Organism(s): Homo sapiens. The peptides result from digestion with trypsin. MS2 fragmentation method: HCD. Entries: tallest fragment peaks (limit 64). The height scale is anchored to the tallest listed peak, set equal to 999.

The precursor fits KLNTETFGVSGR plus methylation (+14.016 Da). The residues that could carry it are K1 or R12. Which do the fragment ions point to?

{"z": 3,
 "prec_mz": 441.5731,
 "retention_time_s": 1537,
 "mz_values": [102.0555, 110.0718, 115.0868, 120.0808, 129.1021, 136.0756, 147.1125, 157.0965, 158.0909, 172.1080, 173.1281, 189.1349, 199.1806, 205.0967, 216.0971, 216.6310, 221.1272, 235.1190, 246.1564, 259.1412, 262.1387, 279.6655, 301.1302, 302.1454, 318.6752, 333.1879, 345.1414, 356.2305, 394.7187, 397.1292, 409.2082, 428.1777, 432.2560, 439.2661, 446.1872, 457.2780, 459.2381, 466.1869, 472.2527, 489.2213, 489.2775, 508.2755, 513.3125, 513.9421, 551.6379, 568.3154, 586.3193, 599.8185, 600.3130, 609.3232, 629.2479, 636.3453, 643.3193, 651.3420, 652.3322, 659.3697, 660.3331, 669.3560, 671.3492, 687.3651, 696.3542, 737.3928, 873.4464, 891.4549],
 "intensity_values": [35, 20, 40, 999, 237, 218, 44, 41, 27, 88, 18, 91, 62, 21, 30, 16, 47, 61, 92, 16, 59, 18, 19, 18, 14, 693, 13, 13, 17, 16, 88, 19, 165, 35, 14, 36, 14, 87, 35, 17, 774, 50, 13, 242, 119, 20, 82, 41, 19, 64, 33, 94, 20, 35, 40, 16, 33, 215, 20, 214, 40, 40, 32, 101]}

The site is R12, that is, KLNTETFGVSGR[Methyl]. Ion evidence (y(3) at 333.1879, y(5) at 489.2775 and b(6) at 687.3651) fits R12, not K1.

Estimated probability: 0.99
Marked peaks: [(102.0555, "immonium E"), (120.0808, "immonium F"), (129.1021, "int GV-CO"), (157.0965, "int GV"), (158.0909, "y(3)-H2O²⁺"), (172.1080, "y(1)-NH3"), (189.1349, "y(1)"), (205.0967, "int FG"), (216.0971, "int NT"), (216.6310, "y(4)²⁺"), (246.1564, "y(2)"), (318.6752, "y(6)²⁺"), (333.1879, "y(3)"), (345.1414, "int NTE"), (356.2305, "b(3)"), (409.2082, "b(7)-NH3²⁺"), (432.2560, "y(4)"), (439.2661, "b(4)-H2O"), (446.1872, "int NTET"), (457.2780, "b(4)"), (472.2527, "y(5)-NH3"), (489.2775, "y(5)"), (568.3154, "b(5)-H2O"), (586.3193, "b(5)"), (636.3453, "y(6)"), (659.3697, "a(6)"), (669.3560, "b(6)-H2O"), (687.3651, "b(6)"), (737.3928, "y(7)"), (873.4464, "b(8)-H2O"), (891.4549, "b(8)")]